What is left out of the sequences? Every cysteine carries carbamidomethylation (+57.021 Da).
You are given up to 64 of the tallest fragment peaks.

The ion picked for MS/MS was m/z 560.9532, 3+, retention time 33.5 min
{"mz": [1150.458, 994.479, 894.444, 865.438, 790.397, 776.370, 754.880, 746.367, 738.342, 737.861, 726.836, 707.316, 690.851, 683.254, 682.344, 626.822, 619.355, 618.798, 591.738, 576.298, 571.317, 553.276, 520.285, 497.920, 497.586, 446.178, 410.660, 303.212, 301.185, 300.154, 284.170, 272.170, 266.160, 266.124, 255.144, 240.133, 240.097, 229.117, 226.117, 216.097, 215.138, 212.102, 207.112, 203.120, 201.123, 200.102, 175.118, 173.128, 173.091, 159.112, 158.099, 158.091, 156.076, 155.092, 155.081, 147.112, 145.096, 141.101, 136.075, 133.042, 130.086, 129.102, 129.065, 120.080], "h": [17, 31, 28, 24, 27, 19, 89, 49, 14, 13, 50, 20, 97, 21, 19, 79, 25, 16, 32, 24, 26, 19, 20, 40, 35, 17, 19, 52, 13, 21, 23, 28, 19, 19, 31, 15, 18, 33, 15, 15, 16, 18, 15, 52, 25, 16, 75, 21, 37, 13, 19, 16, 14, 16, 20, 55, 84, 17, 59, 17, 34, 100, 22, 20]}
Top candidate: TAQQTTRPFNTYPR
Est. probability: 0.99
Runners-up: none close
PTMs: none; Molecular formula: C73H113N23O23; Bond coverage: 8 of 13; Source protein: non-specific serine/threonine protein kinase (pak4, A0A671WM65); Residues: 256-269; Residues whose order the peaks leave open: T6-R7, P8-Y12
Peak identities: imm(F) (120.080); imm(Y) (136.075); a2 (145.096); b2-H2O (155.081); y1-NH3 (158.091); b2 (173.091); y1 (175.118); y2-NH3 (255.144); y2 (272.170); y9²⁺ (576.298); y10²⁺ (626.822); y11-NH3²⁺ (682.344); y11²⁺ (690.851); y12-NH3²⁺ (746.367); y12²⁺ (754.880); y13²⁺ (790.397); y7 (894.444)

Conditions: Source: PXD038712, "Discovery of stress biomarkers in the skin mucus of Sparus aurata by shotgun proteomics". Material from Sparus aurata was analysed. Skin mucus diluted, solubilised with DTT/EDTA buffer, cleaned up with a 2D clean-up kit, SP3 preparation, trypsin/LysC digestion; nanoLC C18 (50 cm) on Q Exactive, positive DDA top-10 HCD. Recorded for this sample: material: skin mucus; treatment: hypoxia. The protease used was trypsin. Instrument: Q Exactive.